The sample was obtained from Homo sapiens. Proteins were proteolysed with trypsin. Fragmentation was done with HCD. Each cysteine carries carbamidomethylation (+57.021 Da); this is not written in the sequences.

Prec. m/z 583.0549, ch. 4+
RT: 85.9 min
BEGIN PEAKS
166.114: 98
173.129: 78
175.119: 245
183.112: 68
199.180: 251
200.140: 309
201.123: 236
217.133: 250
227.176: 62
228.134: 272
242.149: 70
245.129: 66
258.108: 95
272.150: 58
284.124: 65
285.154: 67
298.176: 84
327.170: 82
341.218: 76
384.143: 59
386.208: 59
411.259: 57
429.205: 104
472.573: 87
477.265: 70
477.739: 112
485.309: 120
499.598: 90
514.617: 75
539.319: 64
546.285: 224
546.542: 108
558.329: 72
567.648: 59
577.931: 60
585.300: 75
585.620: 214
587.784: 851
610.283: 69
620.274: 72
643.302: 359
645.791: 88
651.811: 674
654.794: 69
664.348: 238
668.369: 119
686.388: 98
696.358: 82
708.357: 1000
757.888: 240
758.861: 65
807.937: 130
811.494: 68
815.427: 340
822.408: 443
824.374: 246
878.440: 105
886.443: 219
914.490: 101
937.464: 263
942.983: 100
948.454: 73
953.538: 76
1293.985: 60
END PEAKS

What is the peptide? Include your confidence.
FPSLLQEVLQGYHHHPDRR 0.99

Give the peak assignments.
y1 = 175.119, y2 2+ = 166.114, y4 2+ = 272.150, y7 2+ = 477.739, y9 2+ = 587.784, y10 2+ = 651.811, y11 2+ = 708.357, y11 3+ = 472.573, y12 2+ = 757.888, y13 2+ = 822.408, y14 2+ = 886.443, y15 2+ = 942.983, y18 4+ = 546.285, b2 = 245.129, b5 = 558.329, b6 = 686.388, b7 = 815.427, b8 = 914.490, y7-NH3 = 937.464, y10-NH3 2+ = 643.302, b6-H2O = 668.369, a2 = 217.133, int. SL-CO = 173.129, int. SL-H2O = 183.112, int. LL-CO = 199.180, int. SL = 201.123, int. LL = 227.176, int. LQ = 242.149, int. QE = 258.108, int. PSL = 298.176, int. VLQ = 341.218, int. PSLL = 411.259, int. PSLLQ = 539.319